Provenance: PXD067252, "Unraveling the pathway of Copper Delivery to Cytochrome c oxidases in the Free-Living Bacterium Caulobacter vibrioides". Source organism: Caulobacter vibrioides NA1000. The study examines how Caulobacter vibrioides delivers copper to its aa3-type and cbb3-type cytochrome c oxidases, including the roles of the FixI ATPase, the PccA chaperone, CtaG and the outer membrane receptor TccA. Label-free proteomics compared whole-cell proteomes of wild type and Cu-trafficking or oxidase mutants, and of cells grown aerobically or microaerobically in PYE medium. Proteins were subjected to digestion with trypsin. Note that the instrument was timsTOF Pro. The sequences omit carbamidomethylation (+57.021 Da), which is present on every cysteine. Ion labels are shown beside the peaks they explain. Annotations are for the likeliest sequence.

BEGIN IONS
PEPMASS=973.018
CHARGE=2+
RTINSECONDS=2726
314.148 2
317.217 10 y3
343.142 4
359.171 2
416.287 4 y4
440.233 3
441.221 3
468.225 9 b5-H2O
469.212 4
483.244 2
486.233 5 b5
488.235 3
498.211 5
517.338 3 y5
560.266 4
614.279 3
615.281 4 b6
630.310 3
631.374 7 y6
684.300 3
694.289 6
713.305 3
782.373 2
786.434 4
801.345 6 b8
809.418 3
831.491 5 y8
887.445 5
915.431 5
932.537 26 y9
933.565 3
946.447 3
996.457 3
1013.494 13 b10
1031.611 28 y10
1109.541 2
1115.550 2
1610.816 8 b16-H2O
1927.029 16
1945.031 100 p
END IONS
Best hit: GPMTVEDALVTSINTVAVK [firm, 99%]
Elemental formula: C84H145N21O29S; Calculated monoisotopic mass: 1944.0238 Da; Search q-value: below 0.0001; Source protein: Multimodular transpeptidase-transglycosylase PbpC (pbpC, A0A0H3CES2); Taxon: Caulobacter vibrioides; Observed mass: 1944.021 Da; Order not shown by the fragments: G1-V5, D7-A8, S12-I13, A17-K19